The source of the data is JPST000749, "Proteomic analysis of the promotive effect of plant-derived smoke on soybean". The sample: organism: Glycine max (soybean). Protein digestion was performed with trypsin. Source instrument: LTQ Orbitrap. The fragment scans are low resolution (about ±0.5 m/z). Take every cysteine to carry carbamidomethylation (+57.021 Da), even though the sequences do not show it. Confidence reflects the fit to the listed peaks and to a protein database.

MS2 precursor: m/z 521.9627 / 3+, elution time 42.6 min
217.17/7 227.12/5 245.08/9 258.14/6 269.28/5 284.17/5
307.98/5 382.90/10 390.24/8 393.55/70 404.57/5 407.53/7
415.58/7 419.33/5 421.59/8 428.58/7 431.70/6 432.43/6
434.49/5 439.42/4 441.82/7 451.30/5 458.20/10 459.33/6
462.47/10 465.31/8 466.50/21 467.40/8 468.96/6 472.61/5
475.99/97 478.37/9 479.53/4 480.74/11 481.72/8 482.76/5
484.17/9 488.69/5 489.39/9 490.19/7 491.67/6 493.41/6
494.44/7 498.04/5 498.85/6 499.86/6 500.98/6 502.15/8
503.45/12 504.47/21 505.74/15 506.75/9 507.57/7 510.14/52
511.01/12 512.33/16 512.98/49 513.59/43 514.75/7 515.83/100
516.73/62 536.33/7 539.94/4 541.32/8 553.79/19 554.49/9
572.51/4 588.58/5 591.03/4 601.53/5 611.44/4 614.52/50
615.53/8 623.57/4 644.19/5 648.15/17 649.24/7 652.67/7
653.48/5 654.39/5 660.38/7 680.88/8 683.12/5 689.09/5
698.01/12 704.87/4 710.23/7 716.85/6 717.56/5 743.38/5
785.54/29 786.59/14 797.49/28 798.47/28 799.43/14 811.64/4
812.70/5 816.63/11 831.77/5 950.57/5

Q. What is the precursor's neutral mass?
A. 1562.866 Da, i.e. (m/z − 1.00728) × 3.

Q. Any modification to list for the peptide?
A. Negative.

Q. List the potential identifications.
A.
1. EHQIIDTLVGPTLK - 90%

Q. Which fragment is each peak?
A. b8^2 475.99; y6 614.52; b10^2 553.79; y4 458.20; y6+i 615.53; b8 950.57

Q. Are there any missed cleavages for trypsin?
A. Zero.